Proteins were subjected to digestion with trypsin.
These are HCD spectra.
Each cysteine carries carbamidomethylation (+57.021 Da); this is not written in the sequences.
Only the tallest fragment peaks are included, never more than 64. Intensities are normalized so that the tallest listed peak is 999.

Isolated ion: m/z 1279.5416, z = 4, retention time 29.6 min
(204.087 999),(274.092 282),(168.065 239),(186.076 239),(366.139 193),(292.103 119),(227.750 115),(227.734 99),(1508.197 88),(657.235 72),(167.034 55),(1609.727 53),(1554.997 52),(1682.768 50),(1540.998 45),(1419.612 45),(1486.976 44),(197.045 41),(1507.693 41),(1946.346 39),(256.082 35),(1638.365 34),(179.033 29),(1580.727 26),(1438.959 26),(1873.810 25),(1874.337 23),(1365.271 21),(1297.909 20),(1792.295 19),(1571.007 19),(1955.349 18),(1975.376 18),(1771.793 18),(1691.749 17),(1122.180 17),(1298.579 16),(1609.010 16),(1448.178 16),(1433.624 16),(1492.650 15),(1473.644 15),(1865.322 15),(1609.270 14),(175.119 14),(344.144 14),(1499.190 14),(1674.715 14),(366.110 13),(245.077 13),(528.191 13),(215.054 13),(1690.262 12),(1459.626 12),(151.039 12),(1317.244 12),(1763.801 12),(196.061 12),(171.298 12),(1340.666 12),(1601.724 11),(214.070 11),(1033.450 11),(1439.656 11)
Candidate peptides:
- EDVVFTCQVEHDSQPAITEN(+2303.84)HTVR (0.90)
Molecular formula: C207H328N42O105S
Monoisotopic mass: 5114.1338 Da
Precursor mass error: +0.7 ppm
Matched intensity: 66%
Cleavages seen: 6 of 23
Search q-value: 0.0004
Observed mass: 5114.137 Da
Explained peaks: 168.065 ox HexNAc-2H2O; 175.119 y1; 186.076 ox HexNAc-H2O; 204.087 ox HexNAc; 245.077 b2; 274.092 ox NeuAc-H2O; 292.103 ox NeuAc; 344.144 b3; 366.139 ox HexHexNAc; 528.191 ox Hex2HexNAc; 657.235 ox HexHexNAcNeuAc; 1459.626 b12; 1507.693 Y1++; 1508.197 Y1++ isotope; 1580.727 Y1+Fuc++; 1674.715 b14; 1690.262 Y3++; 1771.793 b15